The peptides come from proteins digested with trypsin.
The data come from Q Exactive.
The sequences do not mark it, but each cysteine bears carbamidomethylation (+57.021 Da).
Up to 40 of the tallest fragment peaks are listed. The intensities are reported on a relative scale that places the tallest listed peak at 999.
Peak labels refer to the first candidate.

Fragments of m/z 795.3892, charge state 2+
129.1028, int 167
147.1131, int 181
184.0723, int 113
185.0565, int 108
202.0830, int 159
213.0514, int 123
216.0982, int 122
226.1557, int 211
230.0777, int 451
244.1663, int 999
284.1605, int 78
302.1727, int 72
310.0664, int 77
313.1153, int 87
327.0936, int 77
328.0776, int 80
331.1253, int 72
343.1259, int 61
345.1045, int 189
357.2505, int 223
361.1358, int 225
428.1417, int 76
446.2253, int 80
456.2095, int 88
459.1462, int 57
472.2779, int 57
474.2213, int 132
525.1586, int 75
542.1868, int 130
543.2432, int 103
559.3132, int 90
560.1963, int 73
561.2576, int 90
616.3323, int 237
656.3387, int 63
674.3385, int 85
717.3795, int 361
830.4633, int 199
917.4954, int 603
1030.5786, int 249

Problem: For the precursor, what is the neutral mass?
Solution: From (m/z − 1.00728) × 2 we get 1588.764 Da.

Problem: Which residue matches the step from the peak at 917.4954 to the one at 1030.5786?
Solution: Measured gap 113.0832 versus residue mass 113.0841: a match to leucine or isoleucine (L/I).

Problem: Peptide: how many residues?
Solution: 15 residues.

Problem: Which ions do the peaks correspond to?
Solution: 147.1131 -> y1 | 244.1663 -> y2 | 357.2505 -> y3 | 472.2779 -> y4 | 559.3132 -> y5 | 616.3323 -> y6 | 717.3795 -> y7 | 830.4633 -> y8 | 917.4954 -> y9 | 1030.5786 -> y10 | 230.0777 -> b2 | 345.1045 -> b3 | 459.1462 -> b4 | 560.1963 -> b5 | 129.1028 -> y1-H2O | 226.1557 -> y2-H2O | 213.0514 -> b2-NH3 | 327.0936 -> b3-H2O | 328.0776 -> b3-NH3 | 542.1868 -> b5-H2O | 202.0830 -> a2 | 216.0982 -> int(NT) | 284.1605 -> int(TLS-H2O) | 302.1727 -> int(TLS) | 313.1153 -> int(DNT-H2O) | 331.1253 -> int(DNT) | 361.1358 -> int(TGSD)

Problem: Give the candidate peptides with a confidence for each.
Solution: {"NDDNTLSLTGSDLPK": "99%"}

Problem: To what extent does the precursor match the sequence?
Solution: The expected m/z is 795.3863, making the error +3.6 ppm.

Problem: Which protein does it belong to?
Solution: DUF5640 domain-containing protein (HMPREF9195_00540, A0AA87TFS2, Treponema medium), residues 171 to 185.